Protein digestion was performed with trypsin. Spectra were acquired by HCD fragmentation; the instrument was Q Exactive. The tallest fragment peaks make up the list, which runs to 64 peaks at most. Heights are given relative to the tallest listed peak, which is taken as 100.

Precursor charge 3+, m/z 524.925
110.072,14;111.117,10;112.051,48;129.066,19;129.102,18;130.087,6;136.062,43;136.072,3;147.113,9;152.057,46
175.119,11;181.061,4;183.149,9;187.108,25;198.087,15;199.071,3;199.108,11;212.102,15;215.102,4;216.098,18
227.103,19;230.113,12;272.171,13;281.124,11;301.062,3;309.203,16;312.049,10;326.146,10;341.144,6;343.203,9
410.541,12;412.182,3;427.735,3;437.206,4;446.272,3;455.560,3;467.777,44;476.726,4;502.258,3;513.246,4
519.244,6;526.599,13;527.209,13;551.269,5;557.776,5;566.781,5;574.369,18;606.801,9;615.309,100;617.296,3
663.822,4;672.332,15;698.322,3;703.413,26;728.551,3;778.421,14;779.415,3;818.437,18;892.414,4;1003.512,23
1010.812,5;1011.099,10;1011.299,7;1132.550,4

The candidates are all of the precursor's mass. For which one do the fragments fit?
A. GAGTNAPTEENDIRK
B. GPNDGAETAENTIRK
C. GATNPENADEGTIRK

C fits best. Ion matches (b and y): 2 for A, 1 for B and 12 for C.

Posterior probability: 99%
Peak identities:
y11++	615.309
y6	703.413
y9	1003.512
b2	129.066
y1-H2O	129.102
y5	574.369
y7	818.437
y12++	672.332
b3-H2O	212.102
internal-PENAD	527.209
b3	230.113
b4-H2O	326.146
y1	147.113
y6-H2O++	343.203
y11-NH3++	606.801
y1-NH3	130.087
internal-NPE	341.144
precursor-NH3+++	519.244
y10-H2O++	557.776
y10++	566.781
y12-NH3++	663.822
y10	1132.550
y9++	502.258
internal-PENA	412.182